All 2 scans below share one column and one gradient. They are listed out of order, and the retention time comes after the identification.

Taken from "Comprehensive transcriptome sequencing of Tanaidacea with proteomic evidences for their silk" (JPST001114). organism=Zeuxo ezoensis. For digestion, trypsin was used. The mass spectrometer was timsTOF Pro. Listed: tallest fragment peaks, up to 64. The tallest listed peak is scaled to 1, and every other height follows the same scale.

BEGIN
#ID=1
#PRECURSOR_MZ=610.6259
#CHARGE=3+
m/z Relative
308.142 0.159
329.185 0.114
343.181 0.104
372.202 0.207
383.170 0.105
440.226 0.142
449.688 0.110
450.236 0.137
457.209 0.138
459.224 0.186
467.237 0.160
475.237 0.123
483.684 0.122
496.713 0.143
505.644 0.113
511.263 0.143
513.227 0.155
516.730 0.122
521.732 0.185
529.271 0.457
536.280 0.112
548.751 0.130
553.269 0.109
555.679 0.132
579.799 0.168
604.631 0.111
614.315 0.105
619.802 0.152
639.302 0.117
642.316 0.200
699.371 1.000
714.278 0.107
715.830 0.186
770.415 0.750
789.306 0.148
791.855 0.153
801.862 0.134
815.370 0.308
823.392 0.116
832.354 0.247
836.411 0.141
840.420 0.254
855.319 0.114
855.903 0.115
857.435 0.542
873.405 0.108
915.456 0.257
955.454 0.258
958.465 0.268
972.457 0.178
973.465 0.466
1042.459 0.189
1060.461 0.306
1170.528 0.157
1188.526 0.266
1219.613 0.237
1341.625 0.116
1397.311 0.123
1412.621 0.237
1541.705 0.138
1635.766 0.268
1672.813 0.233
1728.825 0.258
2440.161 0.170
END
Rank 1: TGGLAHSFSN(+0.98)SAGLASHSK (very high, 98%)
Explained peaks: 529.271 y5, 699.371 y7, 770.415 y8, 857.435 y9, 972.457 y10, 715.830 y14²⁺, 836.411 y17²⁺, 1728.825 y18, 329.185 b4, 1060.461 b11, 1188.526 b13, 440.226 y4-H2O, 511.263 y5-H2O, 840.420 y9-NH3, 955.454 y10-NH3, 855.903 y18-H2O²⁺, 1042.459 b11-H2O, 521.732 b11-H2O²⁺, 1170.528 b13-H2O, 642.316 b14-H2O²⁺, 604.631 p-H2O³⁺
Retention time: 28.7 min

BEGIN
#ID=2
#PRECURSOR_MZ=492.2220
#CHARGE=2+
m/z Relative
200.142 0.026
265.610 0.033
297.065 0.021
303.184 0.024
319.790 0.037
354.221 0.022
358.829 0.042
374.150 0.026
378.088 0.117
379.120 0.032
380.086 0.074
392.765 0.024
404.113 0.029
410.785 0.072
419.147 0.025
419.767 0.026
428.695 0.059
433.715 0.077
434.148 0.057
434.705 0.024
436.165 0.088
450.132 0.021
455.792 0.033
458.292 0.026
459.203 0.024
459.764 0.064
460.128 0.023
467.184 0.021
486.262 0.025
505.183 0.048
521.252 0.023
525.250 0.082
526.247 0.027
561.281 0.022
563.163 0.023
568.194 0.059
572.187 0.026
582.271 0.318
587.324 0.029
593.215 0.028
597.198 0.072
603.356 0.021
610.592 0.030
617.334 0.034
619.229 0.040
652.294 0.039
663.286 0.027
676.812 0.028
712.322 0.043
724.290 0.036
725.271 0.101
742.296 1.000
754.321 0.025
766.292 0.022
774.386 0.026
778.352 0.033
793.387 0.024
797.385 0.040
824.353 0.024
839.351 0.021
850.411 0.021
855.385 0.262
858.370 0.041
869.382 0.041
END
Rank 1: (+57.02)-AIC(+57.02)GC(+57.02)FAK (high, 85%)
Explained peaks: 525.250 y4, 582.271 y5, 742.296 y6, 855.385 y7, 459.203 b4, 619.229 b5, 766.292 b6, 725.271 y6-NH3, 378.088 C(+57.02)GC(+57.02) internal, 436.165 GC(+57.02)FA internal
Retention time: 20.4 min